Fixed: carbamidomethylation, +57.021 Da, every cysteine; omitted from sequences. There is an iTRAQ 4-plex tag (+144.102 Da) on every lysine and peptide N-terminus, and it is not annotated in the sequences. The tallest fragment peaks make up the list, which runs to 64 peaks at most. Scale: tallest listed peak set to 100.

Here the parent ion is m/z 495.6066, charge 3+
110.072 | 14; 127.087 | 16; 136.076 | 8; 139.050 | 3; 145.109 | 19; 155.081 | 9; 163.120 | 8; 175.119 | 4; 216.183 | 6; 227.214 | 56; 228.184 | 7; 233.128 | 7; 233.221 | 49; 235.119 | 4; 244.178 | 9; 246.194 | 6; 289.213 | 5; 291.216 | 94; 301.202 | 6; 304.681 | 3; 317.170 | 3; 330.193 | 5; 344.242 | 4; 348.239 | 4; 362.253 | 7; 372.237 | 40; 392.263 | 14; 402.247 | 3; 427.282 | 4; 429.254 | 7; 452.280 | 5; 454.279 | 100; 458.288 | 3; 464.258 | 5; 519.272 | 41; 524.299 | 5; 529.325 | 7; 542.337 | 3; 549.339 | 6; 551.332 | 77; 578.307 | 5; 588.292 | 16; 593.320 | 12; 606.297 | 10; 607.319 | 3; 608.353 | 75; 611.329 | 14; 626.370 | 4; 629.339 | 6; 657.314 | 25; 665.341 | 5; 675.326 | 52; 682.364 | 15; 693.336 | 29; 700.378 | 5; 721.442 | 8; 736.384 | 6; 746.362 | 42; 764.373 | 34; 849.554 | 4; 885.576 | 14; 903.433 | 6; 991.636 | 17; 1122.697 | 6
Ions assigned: 291.216 y1 | 454.279 y2 | 551.332 y3 | 608.353 y4 | 304.681 y4²⁺ | 721.442 y5 | 244.178 b1 | 372.237 b2 | 519.272 b3 | 693.336 b5 | 764.373 b6 | 588.292 b4-H2O | 629.339 b5-CH4SO | 675.326 b5-H2O | 700.378 b6-CH4SO | 746.362 b6-H2O | 216.183 a1 | 344.242 a2 | 665.341 a5 | 736.384 a6 | 127.087 internal GP-CO | 155.081 internal GP | 136.076 Y immonium | 145.109 intact tag
Match: VQM[Oxidation]SSAIGPYK (prob. 99%)
Molecular formula: C60[13C]6H109N15[15N]2O19S
Precursor error: +2.1 ppm
Matched intensity: 65%
Bond coverage: 9 of 10
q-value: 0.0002
Observed mass: 1483.798 Da
Residues the ladder does not order: none

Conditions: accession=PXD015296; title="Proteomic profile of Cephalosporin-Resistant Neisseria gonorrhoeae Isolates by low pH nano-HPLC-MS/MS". Organism(s): Neisseria gonorrhoeae. Experimental condition: material: cells; medium: GC agar; time: 20 h growth; extract: whole-cell lysate, tryptic peptides; itraq channels: reference strain ATCC 49226 (114) and three cephalosporin-resistant clinical isolates (115, 116, 117). Enzyme used for proteolysis: trypsin. The spectra were recorded on Q Exactive.